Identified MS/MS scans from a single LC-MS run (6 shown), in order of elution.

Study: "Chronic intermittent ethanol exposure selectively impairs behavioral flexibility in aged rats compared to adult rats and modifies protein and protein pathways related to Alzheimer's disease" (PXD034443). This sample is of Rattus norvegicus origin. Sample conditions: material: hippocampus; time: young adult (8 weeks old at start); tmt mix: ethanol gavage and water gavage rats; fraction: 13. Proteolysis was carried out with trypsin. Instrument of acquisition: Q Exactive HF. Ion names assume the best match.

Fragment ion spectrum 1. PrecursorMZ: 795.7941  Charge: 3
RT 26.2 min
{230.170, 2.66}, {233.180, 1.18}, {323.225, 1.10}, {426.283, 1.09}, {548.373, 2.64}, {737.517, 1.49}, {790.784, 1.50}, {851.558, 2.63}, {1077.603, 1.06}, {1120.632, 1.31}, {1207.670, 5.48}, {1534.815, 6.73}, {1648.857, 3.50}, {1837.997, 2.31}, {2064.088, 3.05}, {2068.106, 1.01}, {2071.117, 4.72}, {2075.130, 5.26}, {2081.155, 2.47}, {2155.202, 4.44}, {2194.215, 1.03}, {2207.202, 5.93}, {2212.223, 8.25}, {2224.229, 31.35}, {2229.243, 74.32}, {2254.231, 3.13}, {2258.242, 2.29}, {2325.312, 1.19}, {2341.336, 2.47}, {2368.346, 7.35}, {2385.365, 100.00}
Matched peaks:
y2 +PK[TMTpro]: 548.373
y8: 1120.632
y9 +S: 1207.670
y12 +PTE: 1534.815
y13 +N: 1648.857
b1 +[TMTpro]-K[TMTpro]: 737.517
b2 +N: 851.558
b2++: 426.283
b12: 1837.997
precursor: 2385.365
Assignment: [TMTpro]-K[TMTpro]NPTESSGNTGRPK[TMTpro]
Certainty: strong
Protein's organism: Rattus norvegicus
Stretches of unproven order: P3-E5, S7-R12, P13-K14

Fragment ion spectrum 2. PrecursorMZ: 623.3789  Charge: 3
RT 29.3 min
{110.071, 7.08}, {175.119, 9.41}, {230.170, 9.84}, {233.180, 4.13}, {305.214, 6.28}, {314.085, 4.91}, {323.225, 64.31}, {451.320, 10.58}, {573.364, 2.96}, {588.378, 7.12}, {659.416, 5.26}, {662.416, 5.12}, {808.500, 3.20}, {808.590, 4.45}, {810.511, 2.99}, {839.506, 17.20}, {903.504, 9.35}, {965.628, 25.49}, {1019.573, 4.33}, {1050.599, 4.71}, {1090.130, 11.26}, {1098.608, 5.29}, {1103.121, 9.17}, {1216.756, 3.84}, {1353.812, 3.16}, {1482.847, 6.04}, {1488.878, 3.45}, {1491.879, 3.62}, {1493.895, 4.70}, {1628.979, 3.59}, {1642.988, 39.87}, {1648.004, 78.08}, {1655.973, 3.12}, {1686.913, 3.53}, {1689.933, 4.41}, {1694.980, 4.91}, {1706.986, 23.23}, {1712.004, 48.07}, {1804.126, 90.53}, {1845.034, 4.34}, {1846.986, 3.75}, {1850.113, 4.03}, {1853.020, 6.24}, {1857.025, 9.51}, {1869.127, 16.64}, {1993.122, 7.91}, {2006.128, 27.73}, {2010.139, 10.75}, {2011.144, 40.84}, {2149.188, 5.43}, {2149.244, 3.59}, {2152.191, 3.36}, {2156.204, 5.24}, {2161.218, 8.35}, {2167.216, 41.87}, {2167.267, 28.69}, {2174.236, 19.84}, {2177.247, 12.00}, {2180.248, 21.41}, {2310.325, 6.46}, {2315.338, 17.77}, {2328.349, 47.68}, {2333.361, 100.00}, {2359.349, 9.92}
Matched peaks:
y1 +K[TMTpro]: 451.320
y2 +H: 588.378
y3 +A: 659.416
y5 +PM[Oxidation]: 903.504
b3 +[TMTpro]-K[TMTpro]VE: 965.628
y5-CH4SO: 839.506
b6-CH4SO: 1216.756
b7-CH4SO: 1353.812
a2: 808.590
imm H: 110.071
whole tag: 305.214
Assignment: [TMTpro]-K[TMTpro]VEPM[Oxidation]AHK[TMTpro]
Certainty: strong
Protein's organism: Rattus norvegicus
Stretches of unproven order: K1-E3, P4-M5

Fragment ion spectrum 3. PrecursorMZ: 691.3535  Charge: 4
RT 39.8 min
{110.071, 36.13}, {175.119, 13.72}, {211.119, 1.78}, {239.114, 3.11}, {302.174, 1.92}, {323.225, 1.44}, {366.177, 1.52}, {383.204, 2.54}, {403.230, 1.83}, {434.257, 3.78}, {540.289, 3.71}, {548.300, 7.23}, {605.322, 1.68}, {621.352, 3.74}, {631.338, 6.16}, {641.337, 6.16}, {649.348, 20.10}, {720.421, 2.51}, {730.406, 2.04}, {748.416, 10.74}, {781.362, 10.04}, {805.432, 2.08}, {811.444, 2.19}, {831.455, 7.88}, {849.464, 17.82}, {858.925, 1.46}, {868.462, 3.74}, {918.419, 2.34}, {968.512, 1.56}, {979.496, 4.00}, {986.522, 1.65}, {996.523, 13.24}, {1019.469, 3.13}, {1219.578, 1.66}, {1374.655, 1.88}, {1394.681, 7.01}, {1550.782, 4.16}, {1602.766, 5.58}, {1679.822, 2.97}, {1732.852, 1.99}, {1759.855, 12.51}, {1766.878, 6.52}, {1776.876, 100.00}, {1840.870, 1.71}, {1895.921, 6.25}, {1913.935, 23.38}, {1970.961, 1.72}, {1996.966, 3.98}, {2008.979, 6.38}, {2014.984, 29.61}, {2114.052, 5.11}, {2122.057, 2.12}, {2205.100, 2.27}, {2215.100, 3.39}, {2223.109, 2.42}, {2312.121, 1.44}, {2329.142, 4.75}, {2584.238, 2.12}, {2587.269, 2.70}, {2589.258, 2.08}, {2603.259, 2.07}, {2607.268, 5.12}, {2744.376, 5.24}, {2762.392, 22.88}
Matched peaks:
y1 +R: 175.119
y3 +LD: 403.230
y4 +H: 540.289
y5 +T: 641.337
y7 +GI: 811.444
y8 +G: 868.462
y9 +Q: 996.523
y12 +PWD: 1394.681
y13 +R: 1550.782
y14 +E: 1679.822
y15 +P: 1776.876
y16 +H: 1913.935
y17 +T: 2014.984
y18 +V: 2114.052
y19 +T: 2215.100
y20 +N: 2329.142
b1 +[TMTpro]-E: 434.257
b2 +N: 548.300
b3 +T: 649.348
b4 +V: 748.416
b5 +T: 849.464
b6 +H: 986.522
b12: 1766.878
b15 +QGG: 2008.979
b16 +I: 2122.057
b17 +T: 2223.109
y9-NH3: 979.496
y15-NH3: 1759.855
y16-H2O: 1895.921
y17-H2O: 1996.966
y20-NH3: 2312.121
b3-H2O: 631.338
b4-H2O: 730.406
b5-H2O: 831.455
b6-H2O: 968.512
b17-H2O: 2205.100
a3: 621.352
a4: 720.421
precursor: 2762.392
int TH-CO: 211.119
int TH: 239.114
int TVT: 302.174
int HLD: 366.177
int PER: 383.204
int PERPWD: 781.362
imm H: 110.071
Assignment: [TMTpro]-ENTVTHPERPWDQGGITHLDR
Certainty: very strong
Protein's organism: Rattus norvegicus
Stretches of unproven order: P10-D12, L19-D20

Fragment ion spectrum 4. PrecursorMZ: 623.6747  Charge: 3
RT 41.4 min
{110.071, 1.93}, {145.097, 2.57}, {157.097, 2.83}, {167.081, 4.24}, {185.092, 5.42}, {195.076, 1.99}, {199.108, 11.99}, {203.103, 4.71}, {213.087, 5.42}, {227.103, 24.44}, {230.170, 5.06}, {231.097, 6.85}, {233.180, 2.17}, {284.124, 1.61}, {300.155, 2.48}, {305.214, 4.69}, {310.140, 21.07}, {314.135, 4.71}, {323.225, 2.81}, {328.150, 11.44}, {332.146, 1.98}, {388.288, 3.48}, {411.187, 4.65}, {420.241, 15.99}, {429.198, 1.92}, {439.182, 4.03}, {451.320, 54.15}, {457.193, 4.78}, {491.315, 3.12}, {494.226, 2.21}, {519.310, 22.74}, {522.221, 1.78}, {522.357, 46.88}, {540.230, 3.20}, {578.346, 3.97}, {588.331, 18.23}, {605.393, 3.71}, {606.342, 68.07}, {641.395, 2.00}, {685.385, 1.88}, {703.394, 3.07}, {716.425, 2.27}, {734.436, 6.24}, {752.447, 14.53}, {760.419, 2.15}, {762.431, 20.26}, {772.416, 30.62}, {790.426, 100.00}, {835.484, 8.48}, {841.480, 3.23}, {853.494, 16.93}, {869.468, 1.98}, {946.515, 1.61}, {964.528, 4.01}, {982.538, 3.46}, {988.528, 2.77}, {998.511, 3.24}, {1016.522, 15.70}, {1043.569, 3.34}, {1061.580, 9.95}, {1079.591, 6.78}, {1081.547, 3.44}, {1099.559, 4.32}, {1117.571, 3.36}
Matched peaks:
y1 +K[TMTpro]: 451.320
y2 +A: 522.357
y4 +ET: 752.447
y5 +T: 853.494
y6 +E: 982.538
y7 +P: 1079.591
b1 +[TMTpro]-D: 420.241
b2 +V: 519.310
b3 +S: 606.342
b4 +P: 703.394
b5 +S: 790.426
b7 +PE: 1016.522
b8 +T: 1117.571
y3-H2O: 605.393
y4-H2O: 734.436
y5-H2O: 835.484
y6-H2O: 964.528
y7-H2O: 1061.580
b3-H2O: 588.331
b4-H2O: 685.385
b5-H2O: 772.416
b6-H2O: 869.468
b7-H2O: 998.511
b8-H2O: 1099.559
a2: 491.315
a3: 578.346
a5: 762.431
a7: 988.528
int SP-CO: 157.097
int SP-H2O: 167.081
int SP: 185.092
int PE-CO: 199.108
int ET-CO: 203.103
int ET-H2O: 213.087
int PE: 227.103
int ET: 231.097
int PET-H2O: 310.140
int SPE: 314.135
int PET: 328.150
int TET: 332.146
int PSPE: 411.187
int PETE: 457.193
whole tag: 305.214
Assignment: [TMTpro]-DVSPSPETETAK[TMTpro]
Certainty: very strong
Protein's organism: Rattus norvegicus
Stretches of unproven order: E9-T10

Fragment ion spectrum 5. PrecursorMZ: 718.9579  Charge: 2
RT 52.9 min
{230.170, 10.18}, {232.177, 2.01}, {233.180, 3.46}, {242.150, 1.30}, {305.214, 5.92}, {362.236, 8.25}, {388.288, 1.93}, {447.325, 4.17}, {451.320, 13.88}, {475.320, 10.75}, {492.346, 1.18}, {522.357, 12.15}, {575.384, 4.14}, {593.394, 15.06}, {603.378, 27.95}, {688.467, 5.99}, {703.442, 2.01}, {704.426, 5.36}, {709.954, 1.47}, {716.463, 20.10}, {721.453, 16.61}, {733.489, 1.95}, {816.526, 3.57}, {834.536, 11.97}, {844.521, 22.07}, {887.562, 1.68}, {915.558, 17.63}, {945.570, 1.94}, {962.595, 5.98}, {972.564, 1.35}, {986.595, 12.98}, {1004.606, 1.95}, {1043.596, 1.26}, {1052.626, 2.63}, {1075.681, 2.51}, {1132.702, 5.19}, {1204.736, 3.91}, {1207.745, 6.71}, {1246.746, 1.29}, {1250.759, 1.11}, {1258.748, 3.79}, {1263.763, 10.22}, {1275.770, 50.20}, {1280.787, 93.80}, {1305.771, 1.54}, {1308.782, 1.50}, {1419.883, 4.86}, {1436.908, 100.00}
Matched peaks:
y1 +K[TMTpro]: 451.320
y2 +A: 522.357
y3 +A: 593.394
y4 +Q: 721.453
y5 +I: 834.536
y6 +Q: 962.595
y7 +L: 1075.681
b1 +[TMTpro]-G: 362.236
b2 +L: 475.320
b3 +Q: 603.378
b4 +I: 716.463
b5 +Q: 844.521
b6 +A: 915.558
b7 +A: 986.595
y4-H2O: 703.442
y4-NH3: 704.426
y6-NH3: 945.570
a2: 447.325
a3: 575.384
a4: 688.467
a5: 816.526
a6: 887.562
precursor-H2O++: 709.954
precursor: 1436.908
whole tag: 305.214
Assignment: [TMTpro]-GLQIQAAK[TMTpro]
Certainty: very strong
Protein's organism: Rattus norvegicus
Stretches of unproven order: none

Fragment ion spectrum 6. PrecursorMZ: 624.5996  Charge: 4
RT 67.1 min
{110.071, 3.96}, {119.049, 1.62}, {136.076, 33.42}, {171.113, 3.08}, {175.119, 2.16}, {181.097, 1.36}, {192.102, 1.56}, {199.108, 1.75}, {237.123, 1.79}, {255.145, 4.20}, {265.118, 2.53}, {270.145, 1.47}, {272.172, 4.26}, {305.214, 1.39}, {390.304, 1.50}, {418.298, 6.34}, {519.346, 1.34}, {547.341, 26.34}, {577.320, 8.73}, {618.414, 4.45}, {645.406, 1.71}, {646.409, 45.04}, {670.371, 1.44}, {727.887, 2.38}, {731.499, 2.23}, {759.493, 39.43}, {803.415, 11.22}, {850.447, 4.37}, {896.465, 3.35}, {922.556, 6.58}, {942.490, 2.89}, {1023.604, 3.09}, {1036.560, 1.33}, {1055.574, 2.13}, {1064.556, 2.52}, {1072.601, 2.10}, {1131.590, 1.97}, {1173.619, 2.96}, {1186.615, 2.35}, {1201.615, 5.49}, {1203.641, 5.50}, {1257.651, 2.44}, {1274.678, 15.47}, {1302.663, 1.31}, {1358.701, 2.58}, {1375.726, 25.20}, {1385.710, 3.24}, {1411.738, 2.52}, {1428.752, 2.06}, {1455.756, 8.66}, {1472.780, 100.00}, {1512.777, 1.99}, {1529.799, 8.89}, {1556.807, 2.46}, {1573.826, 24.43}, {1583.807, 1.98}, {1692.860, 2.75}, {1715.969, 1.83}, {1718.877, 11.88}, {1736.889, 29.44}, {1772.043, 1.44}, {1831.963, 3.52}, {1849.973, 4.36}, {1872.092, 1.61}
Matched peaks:
y1 +R: 175.119
y2 +P: 272.172
y5 +PAH: 577.320
y7 +PE: 803.415
y9 +IR: 1072.601
y10 +M: 1203.641
y11 +A: 1274.678
y12 +T: 1375.726
y13 +P: 1472.780
y14 +T: 1573.826
y15 +Y: 1736.889
y16 +L: 1849.973
b1 +[TMTpro]-I: 418.298
b2 +E: 547.341
b3 +V: 646.409
b4 +L: 759.493
b5 +Y: 922.556
b6 +T: 1023.604
y2-NH3: 255.145
y8-NH3: 942.490
y9-NH3: 1055.574
y10-NH3: 1186.615
y11-NH3: 1257.651
y12-NH3: 1358.701
y13-NH3: 1455.756
y13-H2O++: 727.887
y14-NH3: 1556.807
y15-H2O: 1718.877
y16-H2O: 1831.963
a1: 390.304
a2: 519.346
a3: 618.414
a4: 731.499
int TP-CO: 171.113
int TP-H2O: 181.097
int TP: 199.108
int YT-CO: 237.123
int YT: 265.118
int PTA: 270.145
int PTAMIR: 670.371
imm H: 110.071
imm Y: 136.076
whole tag: 305.214
Assignment: [TMTpro]-IEVLYTPTAMIRPEPAHPR
Certainty: very strong
Protein's organism: Rattus norvegicus
Stretches of unproven order: I11-R12, P13-E14, P15-H17